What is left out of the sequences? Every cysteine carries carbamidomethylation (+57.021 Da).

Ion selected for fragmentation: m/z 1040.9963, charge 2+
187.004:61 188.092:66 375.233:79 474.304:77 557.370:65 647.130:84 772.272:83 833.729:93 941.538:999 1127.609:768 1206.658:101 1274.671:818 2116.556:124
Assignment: ADYDDNLFGEPAEGIVISR, 0.90
Calculated monoisotopic mass: 2079.9749 Da; Error: +1.5 ppm; Observed mass: 2079.978 Da; Stretches of unproven order: A1-L7, G9-E10, P11-I15, I17-R19
Peaks accounted for: {"375.233": "y3", "474.304": "y4", "941.538": "y9", "1127.609": "y11", "1274.671": "y12"}

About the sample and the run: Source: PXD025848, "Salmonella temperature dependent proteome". The sample originates from Salmonella enterica subsp. enterica serovar Typhimurium str. 14028S. Conditions of this sample: strain: 14028s (NCTC 12023); genotype: wild type; material: whole cell lysate; treatment: growth temperature 20 °C; medium: LB medium. The enzyme used for digestion was trypsin. Acquisition instrument: Q Exactive.